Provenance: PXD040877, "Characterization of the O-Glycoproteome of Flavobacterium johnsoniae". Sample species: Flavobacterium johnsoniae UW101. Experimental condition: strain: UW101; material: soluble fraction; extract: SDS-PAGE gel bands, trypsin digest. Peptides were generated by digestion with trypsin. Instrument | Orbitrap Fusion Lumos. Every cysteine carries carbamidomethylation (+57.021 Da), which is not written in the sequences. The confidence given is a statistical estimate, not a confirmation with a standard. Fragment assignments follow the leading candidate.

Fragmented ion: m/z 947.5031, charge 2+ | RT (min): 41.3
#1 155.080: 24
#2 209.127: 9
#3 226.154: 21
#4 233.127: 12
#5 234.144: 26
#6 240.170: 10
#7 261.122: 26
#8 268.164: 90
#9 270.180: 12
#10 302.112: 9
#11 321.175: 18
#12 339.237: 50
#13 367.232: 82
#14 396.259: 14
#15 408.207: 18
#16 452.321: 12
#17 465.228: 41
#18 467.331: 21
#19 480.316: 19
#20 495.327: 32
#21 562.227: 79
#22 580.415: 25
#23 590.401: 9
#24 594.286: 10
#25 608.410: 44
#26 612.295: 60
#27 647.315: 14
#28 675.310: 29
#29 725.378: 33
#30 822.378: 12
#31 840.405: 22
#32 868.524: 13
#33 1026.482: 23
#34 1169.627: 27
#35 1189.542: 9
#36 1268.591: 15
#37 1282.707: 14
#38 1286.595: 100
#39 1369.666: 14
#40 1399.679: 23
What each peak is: 1286.595 -> y11, 268.164 -> internal-PGL, 367.232 -> internal-PGLV, 562.227 -> internal-PYWD, 612.295 -> y6, 608.410 -> b6, 465.228 -> y5, 725.378 -> y7, 495.327 -> b5, 675.310 -> internal-PYWDI, 1169.627 -> b10, 234.144 -> y2, 261.122 -> internal-PY, 580.415 -> a6, 155.080 -> internal-PG, 1026.482 -> y9, 1399.679 -> y12, 840.405 -> y8, 226.154 -> b2, 467.331 -> a5, 480.316 -> internal-PGLVI, 321.175 -> y3, 408.207 -> y4, 1268.591 -> y11-H2O, 396.259 -> b4, 1282.707 -> b11, 868.524 -> b8, 822.378 -> internal-PYWDIF, 233.127 -> internal-PY-CO, 270.180 -> internal-GLV, 594.286 -> y6-H2O, 209.127 -> b2-NH3, 1189.542 -> y10, 302.112 -> internal-WD, 590.401 -> b6-H2O
Proposed peptides: {"KPGLVIPYWDIFGSSSK": "99%"}
Share of listed intensity explained: 91%
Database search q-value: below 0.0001
Residues the ladder does not order: K1-P2, G3-L4, S16-K17